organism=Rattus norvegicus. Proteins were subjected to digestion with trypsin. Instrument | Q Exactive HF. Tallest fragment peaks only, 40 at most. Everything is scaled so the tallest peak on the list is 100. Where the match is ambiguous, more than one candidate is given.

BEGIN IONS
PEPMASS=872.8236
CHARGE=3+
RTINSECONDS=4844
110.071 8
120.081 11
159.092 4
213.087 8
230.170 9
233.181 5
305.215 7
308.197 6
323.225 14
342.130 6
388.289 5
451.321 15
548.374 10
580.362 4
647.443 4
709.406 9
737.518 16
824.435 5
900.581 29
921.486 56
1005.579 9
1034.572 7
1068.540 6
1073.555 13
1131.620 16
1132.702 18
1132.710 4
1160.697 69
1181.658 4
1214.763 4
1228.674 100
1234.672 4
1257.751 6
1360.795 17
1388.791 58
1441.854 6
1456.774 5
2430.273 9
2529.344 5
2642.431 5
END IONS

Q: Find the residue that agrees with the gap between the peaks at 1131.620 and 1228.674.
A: A residue mass of 97.053, that of proline (P), matches the observed gap of 97.054.

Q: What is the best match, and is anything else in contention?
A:
- (tmtpro)-K(tmtpro)YPYPMPPLPDEEK(tmtpro) (almost certain, 99%)

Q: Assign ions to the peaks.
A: internal-PD 213.087, intact tag 305.215, internal-PPL 308.197, internal-PDE 342.130, y1 451.321, y2 580.362, y3 709.406, b1 737.518, y4 824.435, b2 900.581, y5 921.486, y6 1034.572, y7 1131.620, a4 1132.702, b4 1160.697, y8 1228.674, b5 1257.751, a6 1360.795, b6 1388.791, y10 1456.774

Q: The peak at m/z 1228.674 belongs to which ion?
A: m/z 1228.674 is identified as y8, representing the last 8 residues (PPLPDEEK), charge 1+.

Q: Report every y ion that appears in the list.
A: y1, y2, y3, y4, y5, y6, y7, y8 and y10.

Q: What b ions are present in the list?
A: b1, b2, b4, b5 and b6.